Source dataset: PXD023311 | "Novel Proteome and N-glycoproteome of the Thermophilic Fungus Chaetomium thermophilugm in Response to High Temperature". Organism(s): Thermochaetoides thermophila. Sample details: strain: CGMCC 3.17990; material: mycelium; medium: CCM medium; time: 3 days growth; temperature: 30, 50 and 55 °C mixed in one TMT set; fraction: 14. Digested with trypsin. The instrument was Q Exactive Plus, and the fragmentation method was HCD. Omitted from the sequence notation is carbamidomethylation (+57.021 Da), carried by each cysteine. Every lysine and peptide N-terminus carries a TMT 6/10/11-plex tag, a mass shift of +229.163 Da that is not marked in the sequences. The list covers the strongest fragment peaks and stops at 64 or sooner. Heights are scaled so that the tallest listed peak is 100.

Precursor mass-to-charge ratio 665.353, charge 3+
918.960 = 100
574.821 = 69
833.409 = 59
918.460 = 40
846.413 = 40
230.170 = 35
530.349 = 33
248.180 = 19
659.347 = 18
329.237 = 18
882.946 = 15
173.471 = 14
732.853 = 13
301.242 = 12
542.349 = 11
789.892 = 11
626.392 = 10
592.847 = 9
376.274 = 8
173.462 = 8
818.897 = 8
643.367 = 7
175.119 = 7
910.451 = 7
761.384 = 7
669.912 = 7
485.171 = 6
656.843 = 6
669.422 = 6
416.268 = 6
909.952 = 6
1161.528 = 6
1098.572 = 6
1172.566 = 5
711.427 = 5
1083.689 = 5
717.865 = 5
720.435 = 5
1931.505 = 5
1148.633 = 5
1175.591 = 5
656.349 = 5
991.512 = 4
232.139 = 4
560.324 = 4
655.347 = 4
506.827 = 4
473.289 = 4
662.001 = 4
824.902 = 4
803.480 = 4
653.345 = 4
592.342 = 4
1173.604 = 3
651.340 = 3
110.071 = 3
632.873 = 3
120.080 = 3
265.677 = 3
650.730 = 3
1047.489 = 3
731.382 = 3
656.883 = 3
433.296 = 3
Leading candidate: VSGSGGGDGGSGGFRPGK (firm, 99%)
Modifications: only the fixed ones; Monoisotopic mass: 1993.0383 Da; Intensity explained: 51%; Bond coverage: 11 of 17; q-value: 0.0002; Order not shown by the fragments: G9-S11, F14-R15
Assigned peaks:
- 120.080: imm. F
- 230.170: tag ion
- 265.677: y(3)^2+
- 301.242: a(1)
- 329.237: b(1)
- 376.274: y(1)
- 416.268: b(2)
- 433.296: y(2)
- 473.289: b(3)
- 530.349: y(3)
- 560.324: b(4)
- 574.821: y(10)^2+
- 656.349: b(6)-H2O
- 659.347: p-H2O^3+
- 669.422: y(4)-NH3
- 717.865: y(14)^2+
- 731.382: b(7)
- 732.853: b(15)^2+
- 761.384: y(15)^2+
- 789.892: y(16)^2+
- 824.902: y(17)-NH3^2+
- 833.409: y(17)^2+
- 846.413: b(8)
- 1047.489: b(11)
- 1148.633: y(10)
- 1161.528: b(13)